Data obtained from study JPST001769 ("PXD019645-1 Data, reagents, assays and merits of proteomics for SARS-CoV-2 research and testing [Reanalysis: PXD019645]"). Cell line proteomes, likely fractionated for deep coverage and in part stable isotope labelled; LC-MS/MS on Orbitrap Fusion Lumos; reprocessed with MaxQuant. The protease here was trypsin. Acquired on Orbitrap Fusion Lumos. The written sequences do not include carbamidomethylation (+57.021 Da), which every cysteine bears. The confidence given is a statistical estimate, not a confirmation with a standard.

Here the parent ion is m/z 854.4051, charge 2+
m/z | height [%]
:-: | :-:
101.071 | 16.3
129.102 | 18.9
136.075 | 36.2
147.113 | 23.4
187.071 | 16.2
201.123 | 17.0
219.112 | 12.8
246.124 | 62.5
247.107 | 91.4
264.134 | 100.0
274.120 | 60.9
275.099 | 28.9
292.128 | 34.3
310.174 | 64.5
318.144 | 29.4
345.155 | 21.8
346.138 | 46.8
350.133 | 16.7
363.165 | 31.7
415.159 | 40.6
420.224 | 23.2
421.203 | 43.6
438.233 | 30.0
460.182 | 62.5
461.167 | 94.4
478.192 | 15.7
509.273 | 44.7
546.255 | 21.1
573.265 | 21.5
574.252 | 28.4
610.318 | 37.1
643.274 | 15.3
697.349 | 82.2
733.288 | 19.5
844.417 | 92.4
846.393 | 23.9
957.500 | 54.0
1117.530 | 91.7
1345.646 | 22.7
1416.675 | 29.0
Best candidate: QYADICLFSTAQYK - 99%
Mods: only the fixed ones; Chemical formula: C77H114N18O24S; Theoretical neutral mass: 1706.7974 Da; Error: -1.0 ppm; Intensity explained: 81%; Bonds covered: 12 of 13; Measured neutral mass: 1706.796 Da
Annotation: 101.071 a1; 129.102 y1-H2O; 136.075 immonium Y; 147.113 y1; 187.071 internal AD; 264.134 a2; 274.120 b2-H2O; 275.099 b2-NH3; 292.128 b2; 310.174 y2; 345.155 b3-H2O; 346.138 b3-NH3; 350.133 internal YAD; 363.165 b3; 420.224 y3-H2O; 421.203 y3-NH3; 438.233 y3; 460.182 b4-H2O; 461.167 b4-NH3; 478.192 b4; 509.273 y4; 573.265 b5-H2O; 574.252 b5-NH3; 610.318 y5; 697.349 y6; 733.288 b6-H2O; 844.417 y7; 957.500 y8; 1117.530 y9; 1345.646 y11; 1416.675 y12